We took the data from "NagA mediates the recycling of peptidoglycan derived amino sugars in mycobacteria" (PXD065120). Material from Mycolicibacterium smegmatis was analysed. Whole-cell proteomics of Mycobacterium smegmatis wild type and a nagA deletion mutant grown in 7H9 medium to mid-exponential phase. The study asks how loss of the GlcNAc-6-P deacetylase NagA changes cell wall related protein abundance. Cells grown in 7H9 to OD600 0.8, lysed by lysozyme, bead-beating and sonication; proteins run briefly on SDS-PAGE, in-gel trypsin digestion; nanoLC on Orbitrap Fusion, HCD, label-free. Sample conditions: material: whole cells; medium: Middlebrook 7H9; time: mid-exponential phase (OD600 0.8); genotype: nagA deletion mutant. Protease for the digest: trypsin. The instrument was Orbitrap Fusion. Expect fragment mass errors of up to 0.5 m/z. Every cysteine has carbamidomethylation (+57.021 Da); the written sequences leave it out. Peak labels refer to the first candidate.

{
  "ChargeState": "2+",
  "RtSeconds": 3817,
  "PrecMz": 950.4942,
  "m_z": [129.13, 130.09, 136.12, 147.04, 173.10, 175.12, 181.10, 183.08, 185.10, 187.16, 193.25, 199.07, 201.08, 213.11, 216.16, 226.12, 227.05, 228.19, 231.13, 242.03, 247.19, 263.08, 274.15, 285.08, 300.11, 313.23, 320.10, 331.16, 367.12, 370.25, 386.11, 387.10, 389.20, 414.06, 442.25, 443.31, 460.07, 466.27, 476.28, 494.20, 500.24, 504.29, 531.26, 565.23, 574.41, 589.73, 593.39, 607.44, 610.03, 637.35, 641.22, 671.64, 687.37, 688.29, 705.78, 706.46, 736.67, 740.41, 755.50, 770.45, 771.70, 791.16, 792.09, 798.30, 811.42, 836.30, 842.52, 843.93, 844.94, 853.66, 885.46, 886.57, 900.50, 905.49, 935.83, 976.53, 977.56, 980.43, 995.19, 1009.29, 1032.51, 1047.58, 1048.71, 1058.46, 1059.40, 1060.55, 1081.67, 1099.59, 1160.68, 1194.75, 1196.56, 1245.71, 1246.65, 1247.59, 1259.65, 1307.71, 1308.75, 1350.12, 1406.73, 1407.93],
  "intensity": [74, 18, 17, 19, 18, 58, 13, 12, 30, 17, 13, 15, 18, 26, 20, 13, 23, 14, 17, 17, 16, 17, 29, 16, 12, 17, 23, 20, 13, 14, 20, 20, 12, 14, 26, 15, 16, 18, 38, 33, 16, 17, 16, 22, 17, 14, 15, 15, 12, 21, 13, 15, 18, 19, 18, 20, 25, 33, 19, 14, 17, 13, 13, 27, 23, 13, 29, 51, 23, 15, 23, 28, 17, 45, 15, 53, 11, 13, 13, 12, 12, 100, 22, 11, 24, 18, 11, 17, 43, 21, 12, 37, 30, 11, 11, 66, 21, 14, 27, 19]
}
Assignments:
ion	m/z
y2 +VR	274.15
y9	905.49
y10 +A	976.53
y11 +A	1047.58
y12 +I	1160.68
y13 +F	1307.71
y14 +V	1406.73
b3 +SDK	331.16
b4 +Y	494.20
b5 +V	593.39
b6 +F	740.41
b2-H2O	185.10
b3-H2O	313.23
b4-H2O	476.28
a4	466.27
a5	565.23
y1 or a2	175.12
immonium Y	136.12
y11 M+1	1048.71
y13 M+1	1308.75
Top candidate: SDKYVFIAAGSAVTSEVR
Certainty: 0.99
PTMs: none
Formula: C84H134N22O28
Calculated monoisotopic mass: 1898.9738 Da
Intensity explained: 32%
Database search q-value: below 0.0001
Protein match: Protease 2 (MSMEG_5839, A0R4H9)
Location: 248-265
Precursor neutral mass: 1898.974 Da
Stretches of unproven order: S1-K3, G10-E16, V17-R18